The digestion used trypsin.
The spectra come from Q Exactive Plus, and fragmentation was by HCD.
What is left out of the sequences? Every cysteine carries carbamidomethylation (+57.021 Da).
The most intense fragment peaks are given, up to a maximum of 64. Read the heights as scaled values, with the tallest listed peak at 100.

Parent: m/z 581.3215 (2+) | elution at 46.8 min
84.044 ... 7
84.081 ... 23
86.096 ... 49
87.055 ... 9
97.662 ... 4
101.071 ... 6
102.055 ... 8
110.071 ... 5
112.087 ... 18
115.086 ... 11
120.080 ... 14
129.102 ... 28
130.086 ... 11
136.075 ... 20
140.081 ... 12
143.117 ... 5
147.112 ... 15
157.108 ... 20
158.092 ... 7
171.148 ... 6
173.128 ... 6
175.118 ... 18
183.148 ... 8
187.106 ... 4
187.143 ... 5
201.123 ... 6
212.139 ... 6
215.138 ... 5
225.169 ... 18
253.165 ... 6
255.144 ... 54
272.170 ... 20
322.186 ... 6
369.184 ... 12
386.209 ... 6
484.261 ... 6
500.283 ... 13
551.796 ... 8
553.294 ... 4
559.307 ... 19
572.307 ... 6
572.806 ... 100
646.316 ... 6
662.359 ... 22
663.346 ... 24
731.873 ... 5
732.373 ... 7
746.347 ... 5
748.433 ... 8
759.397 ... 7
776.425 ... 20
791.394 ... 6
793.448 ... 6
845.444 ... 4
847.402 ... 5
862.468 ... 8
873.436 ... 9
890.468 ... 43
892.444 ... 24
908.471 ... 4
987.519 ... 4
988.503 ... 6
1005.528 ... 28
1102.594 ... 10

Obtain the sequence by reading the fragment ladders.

From precursor m/z 581.3215 and charge 2+, the neutral mass comes to 1160.628 Da.

y series, read from the C-terminus, beginning at water plus a proton (19.018):
y1 175.118: +156.100 = R
y2 272.170: +97.052 = P
y3 386.209: +114.039 = N
y5 662.359: +276.150 = a gap that fits L/I + Y (order open)
y6 791.394: +129.035 = E
y7 892.444: +101.050 = T
y8 1005.528: +113.084 = L/I
The whole peptide (MH+) lies 156.11 above the last y ion, matching R

b ions in order from the N-terminus, measured from a proton (1.007):
b(n) 500.283: +499.276 = an unassigned stretch
b(n) 663.346: +163.063 = Y
b(n) 776.425: +113.079 = L/I
b(n) 890.468: +114.043 = N
b(n) 987.519: +97.051 = P
Delta (MH+ - H2O - last b): 156.11 = R

Peptide match RITEYLNPR; calc. mass 1160.630 Da. Telling L from I takes more than these masses.

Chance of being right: 99%
Assigned peaks:
84.044 E-H2O immonium
86.096 L/I immonium
87.055 N immonium
102.055 E immonium
112.087 R-NH3 immonium
136.075 Y immonium
157.108 y1-H2O
158.092 y1-NH3
175.118 y1
187.143 IT-CO internal
215.138 IT internal
253.165 b2-NH3
255.144 y2-NH3
272.170 y2
369.184 y3-NH3
386.209 y3
500.283 b4
572.307 precursor-H2O++
572.806 precursor-NH3++
646.316 b5-NH3
662.359 y5
663.346 b5
748.433 a6
759.397 b6-NH3
776.425 b6
791.394 y6
862.468 a7
873.436 b7-NH3
890.468 b7
892.444 y7
987.519 b8
988.503 y8-NH3
1005.528 y8